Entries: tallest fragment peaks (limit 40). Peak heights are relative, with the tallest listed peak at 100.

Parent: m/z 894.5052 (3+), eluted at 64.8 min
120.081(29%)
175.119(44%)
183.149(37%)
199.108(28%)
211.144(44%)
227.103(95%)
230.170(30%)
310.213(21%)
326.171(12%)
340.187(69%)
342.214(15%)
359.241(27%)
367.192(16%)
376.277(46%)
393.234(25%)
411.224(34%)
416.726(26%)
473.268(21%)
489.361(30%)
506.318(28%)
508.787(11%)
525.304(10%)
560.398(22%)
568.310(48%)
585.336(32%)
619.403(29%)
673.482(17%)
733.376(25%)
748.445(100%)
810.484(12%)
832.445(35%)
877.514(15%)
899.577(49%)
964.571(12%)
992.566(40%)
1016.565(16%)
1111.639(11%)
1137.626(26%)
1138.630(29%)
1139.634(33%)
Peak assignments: 376.277 [y1+ +K(+229.16)] | 489.361 [y2+ +I] | 560.398 [y3+ +A] | 673.482 [y4+ +L] | 899.577 [y6+ +PE] | 393.234 [b1+ +(+229.16)-Y] | 506.318 [b2+ +I] | 619.403 [b3+ +L] | 748.445 [b4+ +E] | 992.566 [b6+ +PF] | 1139.634 [b7+ +F] | 964.571 [a6+] | 1111.639 [a7+] | 340.187 [int(LEP)] | 411.224 [int(PELA)] | 120.081 [imm F] | 230.170 [cleaved tag]
Ranked matches: {"(+229.16)-YILEPFFIQC(+57.02)EIPELAIK(+229.16)": "99%"}
Mods: a TMT 6/10/11-plex tag on the N-terminus, carbamidomethylation on C10 and a TMT 6/10/11-plex tag on K18
Monoisotopic mass: 2680.4956 Da
Matched intensity: 48%
Bond coverage: 11 of 17
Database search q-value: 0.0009
Measured neutral mass: 2680.494 Da
Order not shown by the fragments: P5-F6, I8-I12, P13-E14

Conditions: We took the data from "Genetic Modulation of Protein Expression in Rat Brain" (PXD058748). The sample analysed here came from Rattus norvegicus. Conditions of this sample: material: whole brain. The proteins were cleaved with trypsin. For these measurements the instrument was Orbitrap Fusion and fragmentation was done by HCD.